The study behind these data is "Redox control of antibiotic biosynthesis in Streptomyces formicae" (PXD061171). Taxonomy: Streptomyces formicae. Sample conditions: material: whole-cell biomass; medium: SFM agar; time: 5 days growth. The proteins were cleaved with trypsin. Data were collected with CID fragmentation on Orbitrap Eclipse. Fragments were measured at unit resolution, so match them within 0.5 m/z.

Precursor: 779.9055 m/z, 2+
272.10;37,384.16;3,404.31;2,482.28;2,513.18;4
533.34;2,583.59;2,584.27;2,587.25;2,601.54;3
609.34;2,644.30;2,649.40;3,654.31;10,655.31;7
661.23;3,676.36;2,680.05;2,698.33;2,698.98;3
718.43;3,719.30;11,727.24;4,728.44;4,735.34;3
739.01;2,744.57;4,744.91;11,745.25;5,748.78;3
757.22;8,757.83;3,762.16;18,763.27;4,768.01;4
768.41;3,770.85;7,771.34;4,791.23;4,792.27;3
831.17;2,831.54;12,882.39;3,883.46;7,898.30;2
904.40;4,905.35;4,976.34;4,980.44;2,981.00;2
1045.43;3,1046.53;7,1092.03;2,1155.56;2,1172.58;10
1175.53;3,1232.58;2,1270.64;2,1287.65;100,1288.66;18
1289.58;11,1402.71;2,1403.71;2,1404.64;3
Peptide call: (tmtpro)-VEQGIPEDDPR
Posterior probability: 99%
Modifications: a TMTpro tag on the N-terminus
Monoisotopic mass: 1557.7959 Da
Matched intensity: 45%
Cleavages seen: 6 of 10
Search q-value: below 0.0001
Protein: K(+)-insensitive pyrophosphate-energized proton pump (hppA, A0A291QC56)
Residues: 234-244
Organism: Streptomyces formicae
Neutral mass: 1557.796 Da
Labelled peaks:
272.10 y2
404.31 b1
533.34 b2
718.43 b4
831.54 b5
1172.58 b8
1287.65 b9
644.30 b3-NH3
1270.64 b9-NH3
1288.66 b9 isotope